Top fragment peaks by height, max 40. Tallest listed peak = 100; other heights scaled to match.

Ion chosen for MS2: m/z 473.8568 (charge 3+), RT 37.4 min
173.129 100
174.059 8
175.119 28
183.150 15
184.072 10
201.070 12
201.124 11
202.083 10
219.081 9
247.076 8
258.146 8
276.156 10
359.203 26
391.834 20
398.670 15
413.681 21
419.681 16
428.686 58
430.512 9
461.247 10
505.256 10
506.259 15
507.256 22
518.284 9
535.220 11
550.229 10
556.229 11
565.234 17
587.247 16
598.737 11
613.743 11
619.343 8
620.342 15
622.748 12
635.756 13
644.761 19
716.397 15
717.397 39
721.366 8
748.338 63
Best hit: MDSTEPPYSQAR with a calcium ion in place of two protons (+37.947 Da) (unlocalised) (0.40)
Precursor neutral mass: 1418.549 Da
Marked peaks: y1 175.12, a2 219.08, b2 247.08, y10^3+ 391.83, y4 461.25, y9-NH3^2+ 535.22, y10^2+ 587.25, y11-H2O^2+ 635.76, y11^2+ 644.76, y6 721.37

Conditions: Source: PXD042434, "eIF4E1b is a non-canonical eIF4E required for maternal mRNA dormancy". The sample was obtained from Danio rerio. Digested with trypsin. How were the ions fragmented? By HCD.